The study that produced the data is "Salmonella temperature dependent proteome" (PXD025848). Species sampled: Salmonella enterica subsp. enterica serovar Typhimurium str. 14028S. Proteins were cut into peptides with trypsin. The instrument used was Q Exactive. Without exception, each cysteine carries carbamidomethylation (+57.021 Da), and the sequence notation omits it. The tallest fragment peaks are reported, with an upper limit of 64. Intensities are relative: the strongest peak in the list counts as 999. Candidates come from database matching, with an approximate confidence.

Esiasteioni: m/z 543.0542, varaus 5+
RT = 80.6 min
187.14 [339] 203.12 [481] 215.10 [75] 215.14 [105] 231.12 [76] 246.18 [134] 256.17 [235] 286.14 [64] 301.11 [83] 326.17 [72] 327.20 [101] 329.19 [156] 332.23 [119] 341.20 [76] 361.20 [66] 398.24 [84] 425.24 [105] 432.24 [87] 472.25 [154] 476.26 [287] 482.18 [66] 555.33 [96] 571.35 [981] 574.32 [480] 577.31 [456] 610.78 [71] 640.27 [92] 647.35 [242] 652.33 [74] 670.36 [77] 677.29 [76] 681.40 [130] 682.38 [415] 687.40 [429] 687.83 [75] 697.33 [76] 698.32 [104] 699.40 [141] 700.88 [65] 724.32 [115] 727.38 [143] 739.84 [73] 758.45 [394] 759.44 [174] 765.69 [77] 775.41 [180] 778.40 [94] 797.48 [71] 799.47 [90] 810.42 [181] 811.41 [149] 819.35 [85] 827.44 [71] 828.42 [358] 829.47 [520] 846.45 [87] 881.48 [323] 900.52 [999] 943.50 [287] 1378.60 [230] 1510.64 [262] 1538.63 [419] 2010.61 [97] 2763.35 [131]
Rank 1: MVDALQFHEEHGDVCPAQWEKGK
Estimated confidence: very likely
Formula: C118H175N33O37S2
Theoretical neutral mass: 2710.2268 Da
Mass error: +2.9 ppm
Intensity explained: 14%
Cleavages seen: 8 of 22
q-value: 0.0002
Assigned peaks:
187.14 [339][unknown] 203.12 [481][a2] 215.10 [75][unknown] 215.14 [105][unknown] 231.12 [76][b2] 246.18 [134][unknown] 256.17 [235][unknown] 286.14 [64][unknown] 301.11 [83][unknown] 326.17 [72][unknown] 327.20 [101][unknown] 329.19 [156][unknown] 332.23 [119][y3] 341.20 [76][unknown] 361.20 [66][unknown] 398.24 [84][unknown] 425.24 [105][unknown] 432.24 [87][unknown] 472.25 [154][y8²⁺] 476.26 [287][unknown] 482.18 [66][unknown] 555.33 [96][unknown] 571.35 [981][unknown] 574.32 [480][unknown] 577.31 [456][unknown] 610.78 [71][unknown] 640.27 [92][unknown] 647.35 [242][y5] 652.33 [74][unknown] 670.36 [77][unknown] 677.29 [76][unknown] 681.40 [130][unknown] 682.38 [415][unknown] 687.40 [429][unknown] 687.83 [75][y12²⁺] 697.33 [76][unknown] 698.32 [104][unknown] 699.40 [141][unknown] 700.88 [65][unknown] 724.32 [115][unknown] 727.38 [143][unknown] 739.84 [73][unknown] 758.45 [394][unknown] 759.44 [174][unknown] 765.69 [77][y19³⁺] 775.41 [180][y6] 778.40 [94][unknown] 797.48 [71][unknown] 799.47 [90][unknown] 810.42 [181][unknown] 811.41 [149][unknown] 819.35 [85][unknown] 827.44 [71][unknown] 828.42 [358][unknown] 829.47 [520][unknown] 846.45 [87][y7] 881.48 [323][unknown] 900.52 [999][unknown] 943.50 [287][y8] 1378.60 [230][unknown] 1510.64 [262][unknown] 1538.63 [419][unknown] 2010.61 [97][unknown] 2763.35 [131][unknown]
Likely interfering peptide: ALAAALGQIEK (2+, m/z 542.82): 256.17: b3; 327.20: b4; 398.24: b5; 574.32: y5; 687.40: y6; 829.47: y8; 900.52: y9